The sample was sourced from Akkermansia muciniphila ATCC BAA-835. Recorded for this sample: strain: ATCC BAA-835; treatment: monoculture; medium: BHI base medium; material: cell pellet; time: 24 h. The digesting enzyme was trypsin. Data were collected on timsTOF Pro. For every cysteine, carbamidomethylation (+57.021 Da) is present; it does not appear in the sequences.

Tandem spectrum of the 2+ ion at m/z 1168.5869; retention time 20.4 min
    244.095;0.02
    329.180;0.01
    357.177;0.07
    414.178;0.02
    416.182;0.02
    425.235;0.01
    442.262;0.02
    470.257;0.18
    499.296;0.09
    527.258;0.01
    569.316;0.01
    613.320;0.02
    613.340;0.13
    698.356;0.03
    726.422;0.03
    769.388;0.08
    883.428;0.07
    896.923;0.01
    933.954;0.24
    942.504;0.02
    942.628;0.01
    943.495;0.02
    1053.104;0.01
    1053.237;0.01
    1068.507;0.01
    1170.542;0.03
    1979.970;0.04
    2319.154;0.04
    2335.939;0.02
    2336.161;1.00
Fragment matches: y4 (499.296), y5 (613.340), y6 (726.422), y8 (942.504), y17^2+ (933.954), y18 (1979.970), b3 (244.095), b4 (357.177), b5 (470.257), b7 (698.356), b8 (769.388), b9 (883.428), a4 (329.180), a5 (442.262), precursor (2336.161), int. PMAN (414.178)
Matches:
#1 N(deam)GAIIPMANPSNNVSEINPNLR - 0.90
Mods: deamidation on N1
Theoretical neutral mass: 2335.1590 Da
Precursor error: +0.1 ppm
Explained intensity: 90%
Source protein: Glycoside hydrolase family 31 (Amuc_1008, B2UQU9)
Organism: Akkermansia muciniphila
Precursor neutral mass: 2335.159 Da